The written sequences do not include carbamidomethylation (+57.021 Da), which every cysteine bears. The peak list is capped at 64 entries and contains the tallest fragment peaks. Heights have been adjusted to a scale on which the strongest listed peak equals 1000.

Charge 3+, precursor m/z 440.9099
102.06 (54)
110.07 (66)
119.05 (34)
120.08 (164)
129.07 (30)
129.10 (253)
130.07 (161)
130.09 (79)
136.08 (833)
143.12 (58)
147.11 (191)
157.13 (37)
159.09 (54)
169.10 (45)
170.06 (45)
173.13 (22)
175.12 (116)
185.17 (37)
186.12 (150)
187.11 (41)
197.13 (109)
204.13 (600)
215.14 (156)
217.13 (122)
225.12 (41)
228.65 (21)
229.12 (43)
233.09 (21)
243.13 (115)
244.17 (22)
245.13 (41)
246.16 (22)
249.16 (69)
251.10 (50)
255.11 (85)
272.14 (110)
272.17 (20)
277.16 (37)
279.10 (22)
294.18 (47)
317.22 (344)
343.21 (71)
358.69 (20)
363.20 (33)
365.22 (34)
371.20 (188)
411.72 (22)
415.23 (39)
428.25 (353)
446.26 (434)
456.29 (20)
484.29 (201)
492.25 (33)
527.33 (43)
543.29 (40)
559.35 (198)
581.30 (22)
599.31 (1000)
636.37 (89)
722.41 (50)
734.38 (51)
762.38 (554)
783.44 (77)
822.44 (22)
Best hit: DRVLDYIEIGK, probability 0.99
Chemical formula: C59H97N15O19
Calculated mass: 1319.7085 Da
Precursor mass error: -0.5 ppm
Explained intensity: 79%
Cleavages seen: 9 of 10
Protein match: Aldehyde dehydrogenase (FRAAL0315, Q0RTV7)
Location: 348-358
Species: Frankia alni
Ion assignments: immonium E (102.06), y1-H2O (129.10), y1-NH3 (130.09), immonium Y (136.08), y1 (147.11), y2-H2O (186.12), y2-NH3 (187.11), y2 (204.13), internal IE-CO (215.14), internal IE-H2O (225.12), internal LD (229.12), internal IE (243.13), internal YI-CO (249.16), internal DY-CO (251.10), b2-NH3 (255.11), b2 (272.14), internal YI (277.16), internal DY (279.10), y3 (317.22), a3 (343.21), b3 (371.20), y4-H2O (428.25), y4 (446.26), a4 (456.29), b4 (484.29), y5 (559.35), b5-H2O (581.30), b5 (599.31), y6 (722.41), a6 (734.38), b6 (762.38)

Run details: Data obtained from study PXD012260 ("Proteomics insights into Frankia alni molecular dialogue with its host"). Species sampled: Frankia alni ACN14a. Sample conditions: strain: ACN14a. Cleavage enzyme: trypsin. The mass spectrometer used for acquisition was Q Exactive.